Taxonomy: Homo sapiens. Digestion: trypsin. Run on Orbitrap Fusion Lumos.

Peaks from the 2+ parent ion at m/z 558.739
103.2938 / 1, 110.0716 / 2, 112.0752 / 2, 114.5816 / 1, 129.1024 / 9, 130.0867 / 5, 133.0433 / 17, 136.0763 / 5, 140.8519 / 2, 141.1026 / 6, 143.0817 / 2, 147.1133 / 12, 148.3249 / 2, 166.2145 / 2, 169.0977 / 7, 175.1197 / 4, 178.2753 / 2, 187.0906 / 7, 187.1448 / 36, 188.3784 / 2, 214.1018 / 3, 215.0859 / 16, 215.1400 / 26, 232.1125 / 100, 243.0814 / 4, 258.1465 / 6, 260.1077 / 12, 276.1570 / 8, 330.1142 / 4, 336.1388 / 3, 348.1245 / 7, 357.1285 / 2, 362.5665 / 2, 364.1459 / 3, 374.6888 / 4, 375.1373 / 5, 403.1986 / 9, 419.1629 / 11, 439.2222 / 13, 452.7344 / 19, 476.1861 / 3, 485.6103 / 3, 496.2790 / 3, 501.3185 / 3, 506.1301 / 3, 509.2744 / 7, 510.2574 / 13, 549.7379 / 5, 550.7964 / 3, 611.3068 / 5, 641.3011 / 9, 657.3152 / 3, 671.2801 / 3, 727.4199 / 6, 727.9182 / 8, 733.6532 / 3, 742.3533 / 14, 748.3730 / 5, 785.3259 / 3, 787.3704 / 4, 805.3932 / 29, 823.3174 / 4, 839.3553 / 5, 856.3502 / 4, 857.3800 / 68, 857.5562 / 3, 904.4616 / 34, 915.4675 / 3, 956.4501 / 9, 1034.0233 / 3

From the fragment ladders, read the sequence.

The precursor ion (m/z 558.739, charge 2+) has a neutral mass of 1115.463 Da.

y series | from C-terminus | start H2O + H+ (19.018):
y1 147.1133: +128.0955 = K
y2 276.1570: +129.0437 = E
y3 439.2222: +163.0652 = Y
y4 510.2574: +71.0352 = A
y5 641.3011: +131.0437 = M
y6 742.3533: +101.0522 = T
y7 857.3800: +115.0267 = D
y8 956.4501: +99.0701 = V
From the final y ion to the whole peptide (MH+): 160.02 = C(+57.02)

With a proton (1.007) as the starting point, the b ladder from the N-terminus reads:
b2 260.1077: +259.1004 = maybe C(+57.02) + V, or M + Q; order not shown
b3 375.1373: +115.0296 = D
b4 476.1861: +101.0488 = T

Peptide matched to the spectrum: C(cam)VDTMAYEK, computed mass 1115.463 Da.

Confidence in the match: near certain, 99%
Fragment annotation: {"y1-H2O+": 129.10, "y1-NH3+": 130.09, "a1+": 133.04, "imm(Y)": 136.08, "y1+": 147.11, "a2+": 232.11, "y2-H2O+": 258.15, "b2+": 260.11, "y2+": 276.16, "internal DTM-H2O": 330.11, "internal DTM": 348.12, "b3-H2O+": 357.13, "b3+": 375.14, "internal DTMA": 419.16, "y3+": 439.22, "b4+": 476.19, "y4+": 510.26, "prec-H2O++": 549.74, "y5+": 641.30, "y6+": 742.35, "b7-H2O+": 823.32, "y7-H2O+": 839.36, "y7+": 857.38, "y8+": 956.45}